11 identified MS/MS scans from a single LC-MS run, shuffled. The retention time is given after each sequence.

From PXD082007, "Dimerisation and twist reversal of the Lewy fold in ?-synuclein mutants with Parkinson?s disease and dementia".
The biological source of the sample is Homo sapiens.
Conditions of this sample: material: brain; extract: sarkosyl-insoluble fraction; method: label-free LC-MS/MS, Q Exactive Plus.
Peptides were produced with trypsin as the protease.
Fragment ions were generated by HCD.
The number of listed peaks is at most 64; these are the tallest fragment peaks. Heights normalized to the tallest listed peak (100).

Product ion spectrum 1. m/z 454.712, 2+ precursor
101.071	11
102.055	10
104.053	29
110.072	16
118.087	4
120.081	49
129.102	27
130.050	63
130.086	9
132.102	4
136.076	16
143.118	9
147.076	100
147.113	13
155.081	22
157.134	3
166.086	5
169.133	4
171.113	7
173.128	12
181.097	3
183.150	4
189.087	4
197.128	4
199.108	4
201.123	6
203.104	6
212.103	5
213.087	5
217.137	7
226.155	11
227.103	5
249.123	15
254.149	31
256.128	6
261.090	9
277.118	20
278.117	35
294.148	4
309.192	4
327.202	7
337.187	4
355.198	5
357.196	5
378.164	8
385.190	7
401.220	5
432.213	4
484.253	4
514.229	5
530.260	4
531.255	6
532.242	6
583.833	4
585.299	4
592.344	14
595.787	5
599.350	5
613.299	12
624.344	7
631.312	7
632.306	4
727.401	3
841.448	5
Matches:
  FETPGVMQ: 95%
Assignments: 101.071 = imm(Q), 102.055 = imm(E), 104.053 = imm(M), 120.081 = imm(F), 130.050 = y1-NH3, 147.076 = y1, 155.081 = int(PG), 171.113 = int(TP-CO), 181.097 = int(TP-H2O), 199.108 = int(TP), 249.123 = a2, 254.149 = int(PGV), 256.128 = int(TPG), 261.090 = y2-NH3, 277.118 = b2, 278.117 = y2, 355.198 = int(TPGV), 378.164 = b3, 385.190 = int(PGVM), 514.229 = b5-H2O, 531.255 = y5, 532.242 = b5, 613.299 = b6-H2O, 631.312 = b6, 632.306 = y6
Eluted at 91.6 min

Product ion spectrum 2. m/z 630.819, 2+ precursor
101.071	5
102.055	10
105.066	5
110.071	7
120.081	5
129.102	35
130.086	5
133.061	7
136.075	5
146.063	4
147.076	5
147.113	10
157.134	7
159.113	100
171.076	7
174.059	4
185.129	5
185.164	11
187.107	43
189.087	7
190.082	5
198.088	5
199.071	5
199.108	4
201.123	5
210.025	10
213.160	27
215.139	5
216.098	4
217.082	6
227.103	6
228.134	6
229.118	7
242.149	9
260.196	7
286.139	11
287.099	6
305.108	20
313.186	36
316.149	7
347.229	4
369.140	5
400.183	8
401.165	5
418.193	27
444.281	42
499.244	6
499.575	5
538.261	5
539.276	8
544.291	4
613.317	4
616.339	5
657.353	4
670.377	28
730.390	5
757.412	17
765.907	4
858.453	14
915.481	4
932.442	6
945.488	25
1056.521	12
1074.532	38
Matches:
  SVESTSPEPSKI: 99%
Assignments: 102.055 = imm(E), 159.113 = a2, 171.076 = int(ST-H2O), 187.107 = b2, 189.087 = int(ST), 199.071 = int(ES-H2O), 199.108 = int(PE-CO), 201.123 = int(VE-CO), 217.082 = int(ES), 227.103 = int(PE), 229.118 = int(VE), 260.196 = y2, 286.139 = int(TSP), 313.186 = int(PSK), 316.149 = b3, 347.229 = y3, 444.281 = y4, 670.377 = y6, 757.412 = y7, 858.453 = y8, 945.488 = y9, 1056.521 = y10-H2O, 1074.532 = y10
Eluted at 44.0 min

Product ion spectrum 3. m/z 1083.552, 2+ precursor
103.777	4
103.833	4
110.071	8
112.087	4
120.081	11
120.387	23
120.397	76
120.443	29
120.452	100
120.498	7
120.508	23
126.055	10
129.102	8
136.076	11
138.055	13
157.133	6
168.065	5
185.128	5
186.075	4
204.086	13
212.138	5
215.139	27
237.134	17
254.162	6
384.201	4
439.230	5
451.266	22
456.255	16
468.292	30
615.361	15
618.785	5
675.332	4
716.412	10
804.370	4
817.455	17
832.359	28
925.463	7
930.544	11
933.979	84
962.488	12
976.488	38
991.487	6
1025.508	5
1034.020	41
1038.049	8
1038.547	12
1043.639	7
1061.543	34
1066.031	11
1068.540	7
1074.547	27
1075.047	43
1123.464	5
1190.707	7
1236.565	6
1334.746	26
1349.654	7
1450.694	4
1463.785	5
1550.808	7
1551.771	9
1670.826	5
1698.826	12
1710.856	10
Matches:
  ALDRC(+57.02)SEGSFLLTTFPRPV: 99%
Assignments: 112.087 = imm(R-NH3), 120.081 = imm(F), 157.133 = a2, 185.128 = b2, 215.139 = y2, 254.162 = int(PR), 439.230 = b4-NH3, 451.266 = y4-NH3, 456.255 = b4, 468.292 = y4, 615.361 = y5, 618.785 = b11^2, 675.332 = b12^2, 716.412 = y6, 804.370 = a7, 817.455 = y7, 832.359 = b7, 925.463 = y16-NH3^2, 930.544 = y8, 933.979 = y16^2, 976.488 = b17^2, 991.487 = y17^2, 1043.639 = y9, 1074.547 = precursor-H2O^2, 1075.047 = precursor-NH3^2, 1123.464 = b10, 1190.707 = y10, 1236.565 = b11, 1334.746 = y12, 1349.654 = b12, 1450.694 = b13, 1463.785 = y13, 1550.808 = y14, 1551.771 = b14, 1670.826 = a15, 1698.826 = b15, 1710.856 = y15
Eluted at 146.9 min

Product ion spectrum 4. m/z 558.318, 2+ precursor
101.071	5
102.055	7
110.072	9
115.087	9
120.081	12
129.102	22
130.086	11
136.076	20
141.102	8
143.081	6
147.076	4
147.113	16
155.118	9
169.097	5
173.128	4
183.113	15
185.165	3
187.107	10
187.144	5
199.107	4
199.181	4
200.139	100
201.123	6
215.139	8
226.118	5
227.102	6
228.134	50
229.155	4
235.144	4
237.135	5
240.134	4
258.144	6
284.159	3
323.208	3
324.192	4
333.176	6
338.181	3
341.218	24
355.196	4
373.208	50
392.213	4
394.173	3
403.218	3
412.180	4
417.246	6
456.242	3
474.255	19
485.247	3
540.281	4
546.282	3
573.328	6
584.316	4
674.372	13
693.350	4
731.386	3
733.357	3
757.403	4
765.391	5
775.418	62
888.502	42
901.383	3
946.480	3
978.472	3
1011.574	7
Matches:
  NLITTVTPEK: 99%
Assignments: 102.055 = imm(E), 129.102 = y1-H2O, 130.086 = y1-NH3, 147.113 = y1, 173.128 = int(TV-CO), 183.113 = int(TV-H2O), 187.144 = int(IT-CO), 199.107 = int(TP), 200.139 = a2, 201.123 = int(TV), 215.139 = int(IT), 227.102 = int(PE), 228.134 = b2, 258.144 = y2-H2O, 323.208 = b3-H2O, 324.192 = b3-NH3, 341.218 = b3, 355.196 = y3-H2O, 373.208 = y3, 403.218 = int(TTVT), 456.242 = y4-H2O, 474.255 = y4, 573.328 = y5, 674.372 = y6, 757.403 = y7-H2O, 775.418 = y7, 888.502 = y8
Eluted at 81.2 min

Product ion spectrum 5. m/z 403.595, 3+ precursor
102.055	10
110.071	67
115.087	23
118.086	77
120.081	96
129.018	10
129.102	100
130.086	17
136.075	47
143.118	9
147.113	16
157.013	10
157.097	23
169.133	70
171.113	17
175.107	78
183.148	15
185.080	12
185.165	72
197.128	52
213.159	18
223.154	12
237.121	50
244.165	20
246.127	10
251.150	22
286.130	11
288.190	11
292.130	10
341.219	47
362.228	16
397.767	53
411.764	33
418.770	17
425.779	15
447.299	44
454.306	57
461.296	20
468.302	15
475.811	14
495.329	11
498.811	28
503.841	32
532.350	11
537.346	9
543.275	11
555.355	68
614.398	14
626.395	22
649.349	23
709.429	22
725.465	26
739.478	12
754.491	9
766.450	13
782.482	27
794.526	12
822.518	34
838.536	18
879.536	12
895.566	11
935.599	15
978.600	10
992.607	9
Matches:
  VLDRLKPVIGV: 99%
Assignments: 118.086 = y1, 157.097 = y2-H2O, 175.107 = y2, 185.165 = a2, 213.159 = b2, 288.190 = y3, 411.764 = b7^2, 461.296 = b8^2, 498.811 = y9^2, 537.346 = b10-H2O^2, 555.355 = y10^2, 725.465 = b6, 794.526 = a7, 822.518 = b7, 978.600 = y9-H2O
Eluted at 120.8 min

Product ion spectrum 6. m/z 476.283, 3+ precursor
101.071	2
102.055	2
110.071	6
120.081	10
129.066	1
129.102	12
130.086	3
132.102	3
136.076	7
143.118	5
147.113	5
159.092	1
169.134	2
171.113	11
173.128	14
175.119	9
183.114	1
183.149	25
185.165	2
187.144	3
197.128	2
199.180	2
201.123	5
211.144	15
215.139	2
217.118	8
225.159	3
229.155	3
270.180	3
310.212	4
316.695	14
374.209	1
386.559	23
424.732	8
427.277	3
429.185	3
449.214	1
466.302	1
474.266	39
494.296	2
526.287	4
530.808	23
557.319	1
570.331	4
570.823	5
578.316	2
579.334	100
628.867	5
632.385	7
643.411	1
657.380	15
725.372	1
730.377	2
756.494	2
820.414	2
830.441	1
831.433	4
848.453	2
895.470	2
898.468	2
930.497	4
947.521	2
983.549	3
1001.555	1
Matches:
  LGVPIVTDSTLRR: 99%
Assignments: 143.118 = a2, 169.134 = int(VP-CO), 171.113 = b2, 173.128 = int(VT-CO), 175.119 = y1, 183.114 = int(VT-H2O), 183.149 = int(PI-CO), 187.144 = int(TL-CO), 197.128 = int(VP), 201.123 = int(VT), 211.144 = int(PI), 215.139 = int(TL), 270.180 = b3, 310.212 = int(VPI), 316.695 = y5^2, 374.209 = y6^2, 386.559 = y10^3, 424.732 = y7^2, 427.277 = y3-NH3, 474.266 = y8^2, 526.287 = int(PIVTD), 530.808 = y9^2, 570.331 = y10-H2O^2, 570.823 = y10-NH3^2, 579.334 = y10^2, 628.867 = y11^2, 632.385 = y5, 657.380 = y12^2, 730.377 = y6-NH3, 830.441 = y7-H2O, 831.433 = y7-NH3, 848.453 = y7, 930.497 = y8-NH3, 947.521 = y8
Eluted at 110.8 min

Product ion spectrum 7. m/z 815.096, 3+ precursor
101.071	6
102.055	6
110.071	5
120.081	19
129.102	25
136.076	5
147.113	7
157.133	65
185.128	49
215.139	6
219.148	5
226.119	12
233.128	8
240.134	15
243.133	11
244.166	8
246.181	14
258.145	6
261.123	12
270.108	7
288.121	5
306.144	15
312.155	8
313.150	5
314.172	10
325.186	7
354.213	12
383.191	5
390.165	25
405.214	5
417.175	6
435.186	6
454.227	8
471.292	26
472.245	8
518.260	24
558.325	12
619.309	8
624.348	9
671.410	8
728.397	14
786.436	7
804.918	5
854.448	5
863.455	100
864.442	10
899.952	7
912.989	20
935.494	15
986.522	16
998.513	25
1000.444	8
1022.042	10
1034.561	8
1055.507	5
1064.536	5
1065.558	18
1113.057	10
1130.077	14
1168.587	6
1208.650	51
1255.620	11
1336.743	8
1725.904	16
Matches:
  ALESAFVPYEKPLPDDISPQKV: 99%
Assignments: 101.071 = imm(Q), 102.055 = imm(E), 120.081 = imm(F), 136.076 = imm(Y), 157.133 = a2, 185.128 = b2, 215.139 = int(LE-CO), 226.119 = int(PQ), 233.128 = int(PY-CO), 240.134 = int(EK-H2O), 243.133 = int(LE), 246.181 = y2, 258.145 = int(EK), 261.123 = int(PY), 270.108 = int(ESA-H2O), 288.121 = int(ESA), 306.144 = int(SAF), 313.150 = int(SPQ), 314.172 = b3, 354.213 = int(PQK), 383.191 = b4-H2O, 390.165 = int(PYE), 405.214 = int(SAFV), 435.186 = int(ESAF), 454.227 = b5-H2O, 471.292 = y4, 472.245 = b5, 518.260 = int(PYEK), 558.325 = y5, 619.309 = b6, 671.410 = y6, 728.397 = int(PYEKPL), 786.436 = y7, 854.448 = y15-H2O^2, 863.455 = y15^2, 912.989 = y16^2, 986.522 = y17^2, 998.513 = y9, 1022.042 = y18^2, 1065.558 = y19^2, 1130.077 = y20^2, 1208.650 = y11, 1336.743 = y12, 1725.904 = y15
Eluted at 142.8 min

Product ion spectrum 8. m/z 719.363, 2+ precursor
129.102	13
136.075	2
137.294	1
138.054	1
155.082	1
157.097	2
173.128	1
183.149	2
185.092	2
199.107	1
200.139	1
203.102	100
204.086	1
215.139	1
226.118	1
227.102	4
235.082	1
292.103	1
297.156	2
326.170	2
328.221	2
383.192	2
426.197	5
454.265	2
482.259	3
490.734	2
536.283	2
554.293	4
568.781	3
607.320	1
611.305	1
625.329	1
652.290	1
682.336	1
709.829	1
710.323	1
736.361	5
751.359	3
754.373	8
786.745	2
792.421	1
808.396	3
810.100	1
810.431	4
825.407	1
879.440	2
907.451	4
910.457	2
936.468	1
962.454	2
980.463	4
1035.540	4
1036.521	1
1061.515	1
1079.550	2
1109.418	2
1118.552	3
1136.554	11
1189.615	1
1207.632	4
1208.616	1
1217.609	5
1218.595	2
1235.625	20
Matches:
  EAKPGAAEPEVGVPS: 99%
Assignments: 129.102 = int(VG-CO), 155.082 = int(PG), 157.097 = int(VG), 185.092 = y2-H2O, 199.107 = int(EP-CO), 200.139 = int(AK), 203.102 = y2, 226.118 = int(PGA), 227.102 = int(EP), 297.156 = int(PGAA), 326.170 = int(PEV), 383.192 = int(PEVG), 426.197 = int(PGAAE), 482.259 = int(PEVGV), 490.734 = b10^2, 536.283 = b6-H2O, 554.293 = b6, 568.781 = b12^2, 607.320 = b7-H2O, 625.329 = b7, 736.361 = b8-H2O, 754.373 = b8, 962.454 = b10-H2O, 980.463 = b10, 1061.515 = b11-H2O, 1118.552 = b12-H2O, 1136.554 = b12, 1207.632 = a13, 1217.609 = b13-H2O, 1218.595 = b13-NH3, 1235.625 = b13
Eluted at 61.6 min

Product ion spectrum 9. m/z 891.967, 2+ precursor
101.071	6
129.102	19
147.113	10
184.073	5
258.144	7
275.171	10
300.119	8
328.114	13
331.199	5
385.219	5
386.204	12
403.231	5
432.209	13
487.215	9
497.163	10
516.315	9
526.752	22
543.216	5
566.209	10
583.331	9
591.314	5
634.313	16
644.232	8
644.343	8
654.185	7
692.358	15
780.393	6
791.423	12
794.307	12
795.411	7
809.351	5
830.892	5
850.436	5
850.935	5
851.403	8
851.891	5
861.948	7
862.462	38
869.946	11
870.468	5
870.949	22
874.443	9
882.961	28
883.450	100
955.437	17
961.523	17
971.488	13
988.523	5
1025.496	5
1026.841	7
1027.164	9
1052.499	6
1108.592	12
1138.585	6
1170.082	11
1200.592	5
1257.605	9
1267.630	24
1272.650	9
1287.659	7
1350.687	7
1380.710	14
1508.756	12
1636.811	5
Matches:
  LGRQQPDTELEIQQK: 99%
Assignments: 101.071 = imm(Q), 129.102 = y1-H2O, 147.113 = y1, 258.144 = y2-NH3, 275.171 = y2, 385.219 = y3-H2O, 386.204 = y3-NH3, 403.231 = y3, 516.315 = y4, 583.331 = b5, 634.313 = b11^2, 795.411 = b7, 870.468 = y7-NH3, 882.961 = precursor-H2O^2, 883.450 = precursor-NH3^2, 971.488 = y8-NH3, 988.523 = y8, 1025.496 = b9, 1138.585 = b10, 1200.592 = y10, 1267.630 = b11, 1380.710 = b12, 1508.756 = b13, 1636.811 = b14
Eluted at 56.9 min

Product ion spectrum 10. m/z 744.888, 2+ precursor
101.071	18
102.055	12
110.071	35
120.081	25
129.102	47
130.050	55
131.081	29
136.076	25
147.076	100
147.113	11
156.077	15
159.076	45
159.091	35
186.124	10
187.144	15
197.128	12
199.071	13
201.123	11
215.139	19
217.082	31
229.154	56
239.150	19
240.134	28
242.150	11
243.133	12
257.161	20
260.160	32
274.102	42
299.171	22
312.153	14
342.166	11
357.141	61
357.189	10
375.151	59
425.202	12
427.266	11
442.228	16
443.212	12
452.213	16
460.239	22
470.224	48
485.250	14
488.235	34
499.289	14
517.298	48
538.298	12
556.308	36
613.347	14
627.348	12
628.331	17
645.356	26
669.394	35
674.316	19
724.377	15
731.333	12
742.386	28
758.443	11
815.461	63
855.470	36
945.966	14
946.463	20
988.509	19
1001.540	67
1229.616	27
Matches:
  SADTLWGIQKELQ: 99%
Assignments: 101.071 = imm(Q), 102.055 = imm(E), 130.050 = y1-NH3, 131.081 = a2, 147.076 = y1, 159.076 = b2, 159.091 = imm(W), 187.144 = int(TL-CO), 197.128 = int(TL-H2O), 199.071 = int(DT-H2O), 215.139 = int(TL), 217.082 = int(DT), 242.150 = y2-H2O, 243.133 = y2-NH3, 257.161 = int(QK), 260.160 = y2, 274.102 = b3, 299.171 = int(GIQ), 357.141 = b4-H2O, 375.151 = b4, 427.266 = int(GIQK), 460.239 = a5, 470.224 = b5-H2O, 485.250 = int(WGIQ), 488.235 = b5, 499.289 = y4-H2O, 517.298 = y4, 627.348 = y5-H2O, 628.331 = y5-NH3, 645.356 = y5, 674.316 = b6, 731.333 = b7, 758.443 = y6, 815.461 = y7, 1001.540 = y8, 1229.616 = b11
Eluted at 141.9 min

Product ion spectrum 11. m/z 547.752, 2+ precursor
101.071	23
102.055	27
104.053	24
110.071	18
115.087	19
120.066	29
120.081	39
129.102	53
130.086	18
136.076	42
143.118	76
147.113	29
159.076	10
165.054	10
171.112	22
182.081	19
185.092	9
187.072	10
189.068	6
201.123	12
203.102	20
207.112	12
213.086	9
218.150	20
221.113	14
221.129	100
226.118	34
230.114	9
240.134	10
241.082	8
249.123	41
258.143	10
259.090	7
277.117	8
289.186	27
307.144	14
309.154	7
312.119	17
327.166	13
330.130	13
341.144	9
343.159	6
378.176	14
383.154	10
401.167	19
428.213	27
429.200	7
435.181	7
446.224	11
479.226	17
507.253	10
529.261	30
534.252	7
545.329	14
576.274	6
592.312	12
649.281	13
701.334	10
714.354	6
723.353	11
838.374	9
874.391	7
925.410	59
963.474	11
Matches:
  TFEGVDPQTT: 99%
Assignments: 101.071 = imm(Q), 102.055 = y1-H2O, 120.066 = y1, 120.081 = imm(F), 203.102 = y2-H2O, 221.113 = y2, 221.129 = a2, 249.123 = b2, 309.154 = int(PQT-H2O), 327.166 = int(PQT), 341.144 = int(DPQ), 401.167 = int(EGVD), 428.213 = y4-H2O, 429.200 = y4-NH3, 446.224 = y4, 534.252 = b5, 649.281 = b6, 874.391 = b8
Eluted at 68.4 min